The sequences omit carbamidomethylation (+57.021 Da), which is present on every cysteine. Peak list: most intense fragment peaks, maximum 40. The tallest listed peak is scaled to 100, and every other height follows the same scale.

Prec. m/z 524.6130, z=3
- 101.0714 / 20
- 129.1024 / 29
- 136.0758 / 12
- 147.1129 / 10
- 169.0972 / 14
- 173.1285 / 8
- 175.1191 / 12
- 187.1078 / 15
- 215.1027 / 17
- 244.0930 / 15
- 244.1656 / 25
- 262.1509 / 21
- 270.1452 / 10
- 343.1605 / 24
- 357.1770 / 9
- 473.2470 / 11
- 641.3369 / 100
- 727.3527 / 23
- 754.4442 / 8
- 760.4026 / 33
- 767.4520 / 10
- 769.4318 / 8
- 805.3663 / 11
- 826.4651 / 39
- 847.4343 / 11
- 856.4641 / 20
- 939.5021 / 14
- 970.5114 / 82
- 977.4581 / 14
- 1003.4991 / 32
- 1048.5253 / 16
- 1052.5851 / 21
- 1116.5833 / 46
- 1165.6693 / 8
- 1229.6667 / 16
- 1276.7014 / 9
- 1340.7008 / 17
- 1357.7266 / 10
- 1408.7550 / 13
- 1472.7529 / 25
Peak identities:
101.0714 imm. Q
169.0972 int. PA
175.1191 y1
187.1078 a2
215.1027 b2
244.0930 int. DQ
262.1509 y2
343.1605 b3
357.1770 int. DQI
473.2470 y5
641.3369 y7
769.4318 y8
856.4641 y9
939.5021 y10-CH4SO
1003.4991 y10
1052.5851 y11-CH4SO
1116.5833 y11
1165.6693 y12-CH4SO
1229.6667 y12
1340.7008 y13-NH3
1357.7266 y13
1408.7550 y14-CH4SO
1472.7529 y14
Potential peptides:
1. VDQIIM[Oxidation]SKPAGGPSR - high, 99%
Mods: oxidation on M6 | Elemental formula: C66H114N20O22S | Monoisotopic mass: 1570.8137 Da | Intensity explained: 58% | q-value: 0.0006 | Residues whose order the peaks leave open: P9-A10, G11-P13

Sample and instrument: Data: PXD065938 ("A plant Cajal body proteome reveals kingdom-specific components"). Sample species: Nicotiana benthamiana. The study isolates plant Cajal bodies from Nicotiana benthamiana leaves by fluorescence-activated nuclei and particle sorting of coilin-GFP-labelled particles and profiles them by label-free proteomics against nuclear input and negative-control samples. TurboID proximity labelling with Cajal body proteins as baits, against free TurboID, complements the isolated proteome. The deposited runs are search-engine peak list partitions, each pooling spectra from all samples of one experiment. Experimental condition: material: leaf; extract: streptavidin-enriched biotinylated proteins; treatment: biotin labelling; method: Q Exactive HF, top7; pooled peak list. Protein digestion was performed with trypsin. Fragments with a clear isotope pattern were recalculated as singly charged ions.